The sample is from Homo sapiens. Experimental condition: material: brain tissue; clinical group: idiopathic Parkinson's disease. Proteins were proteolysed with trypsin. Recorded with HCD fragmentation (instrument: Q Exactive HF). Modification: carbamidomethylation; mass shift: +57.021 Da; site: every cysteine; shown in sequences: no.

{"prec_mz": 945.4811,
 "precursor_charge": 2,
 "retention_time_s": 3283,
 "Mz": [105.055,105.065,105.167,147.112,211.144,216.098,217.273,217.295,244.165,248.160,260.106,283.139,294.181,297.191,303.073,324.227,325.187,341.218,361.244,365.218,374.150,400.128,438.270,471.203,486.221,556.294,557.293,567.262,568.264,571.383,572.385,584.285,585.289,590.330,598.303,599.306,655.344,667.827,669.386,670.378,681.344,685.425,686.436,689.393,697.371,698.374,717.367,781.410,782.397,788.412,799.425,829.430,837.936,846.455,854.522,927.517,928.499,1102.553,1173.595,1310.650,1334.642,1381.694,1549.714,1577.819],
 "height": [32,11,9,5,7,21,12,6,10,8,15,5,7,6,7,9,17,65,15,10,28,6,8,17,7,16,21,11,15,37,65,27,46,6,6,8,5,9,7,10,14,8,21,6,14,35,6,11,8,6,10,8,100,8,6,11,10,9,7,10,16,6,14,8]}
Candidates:
* SQPPVAHAGQVYGEQPPK [firm, 99%]
Modified residues: none; Molecular formula: C84H128N24O26; Precursor mass error: +2.4 ppm; Bonds covered: 10 of 17; Protein's organism: Homo sapiens; Precursor neutral mass: 1888.948 Da; Residues the ladder does not order: S1-Q2, P4-V5, G9-Y12, G13-Q15
Assignments: y1 147.112, b2 216.098, y2 244.165, internal PPV 294.181, y3 341.218, internal PPVA 365.218, y6 655.344, b7 717.367, b8 788.412, y16-NH3²⁺ 829.430, y16²⁺ 837.936, y10 1102.553, y11 1173.595, y12 1310.650, y13 1381.694, b15 1549.714, y15 1577.819